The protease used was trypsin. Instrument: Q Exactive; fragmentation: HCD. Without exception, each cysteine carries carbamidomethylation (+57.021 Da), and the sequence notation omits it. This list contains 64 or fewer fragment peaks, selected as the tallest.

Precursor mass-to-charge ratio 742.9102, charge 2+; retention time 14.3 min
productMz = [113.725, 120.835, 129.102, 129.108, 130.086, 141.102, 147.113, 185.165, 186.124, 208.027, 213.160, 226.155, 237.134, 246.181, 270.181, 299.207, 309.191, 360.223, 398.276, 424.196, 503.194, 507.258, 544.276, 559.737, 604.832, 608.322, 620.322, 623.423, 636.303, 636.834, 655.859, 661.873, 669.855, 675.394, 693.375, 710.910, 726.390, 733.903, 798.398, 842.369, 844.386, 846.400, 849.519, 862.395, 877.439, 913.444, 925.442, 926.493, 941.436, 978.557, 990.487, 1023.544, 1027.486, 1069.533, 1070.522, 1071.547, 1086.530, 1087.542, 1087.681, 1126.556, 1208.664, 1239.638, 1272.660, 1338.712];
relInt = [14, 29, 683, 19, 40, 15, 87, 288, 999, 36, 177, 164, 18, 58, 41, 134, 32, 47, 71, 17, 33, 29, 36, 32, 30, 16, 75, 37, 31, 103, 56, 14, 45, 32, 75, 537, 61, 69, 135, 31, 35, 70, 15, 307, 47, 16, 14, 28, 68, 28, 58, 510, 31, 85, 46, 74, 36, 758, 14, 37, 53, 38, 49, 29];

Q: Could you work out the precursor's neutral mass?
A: Result 1483.806 Da; calc: (m/z − 1.00728) × 2.

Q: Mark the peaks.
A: 147.113 -> y1+ +K, 246.181 -> y2+ +V, 360.223 -> y3+ +N, 507.258 -> y4+ +M[Oxidation], 636.303 -> y5+ +E, 862.395 -> y7+ +PE, 990.487 -> y8+ +K, 1087.542 -> y9+ +P, 544.276 -> y9++, 608.322 -> y10++ +K, 1272.660 -> y11+ +G, 636.834 -> y11++, 693.375 -> y12++ +L, 213.160 -> b2+ +VL, 270.181 -> b3+ +G, 398.276 -> b4+ +K, 623.423 -> b6+ +PK, 849.519 -> b8+ +PE, 978.557 -> b9+ +E, 1239.638 -> b11+ +M[Oxidation]N, 620.322 -> b11++, 1338.712 -> b12+ +V, 669.855 -> b12++, 129.102 -> y1-H2O+, 130.086 -> y1-NH3+, 798.398 -> y7-CH4SO+, 844.386 -> y7-H2O+, 926.493 -> y8-CH4SO+, 1023.544 -> y9-CH4SO+, 1069.533 -> y9-H2O+, 1070.522 -> y9-NH3+, 1208.664 -> y11-CH4SO+, 604.832 -> y11-CH4SO++, 185.165 -> a2+, 710.910 -> prec-CH4SO++, 733.903 -> prec-H2O++, 186.124 -> internal-GK, 226.155 -> internal-KP, 299.207 -> internal-LGK

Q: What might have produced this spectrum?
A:
* VLGKPKPEEM[Oxidation]NVK 99%

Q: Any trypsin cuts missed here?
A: No.

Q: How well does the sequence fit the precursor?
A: Against the calculated m/z of 742.9107, the error is -0.7 ppm.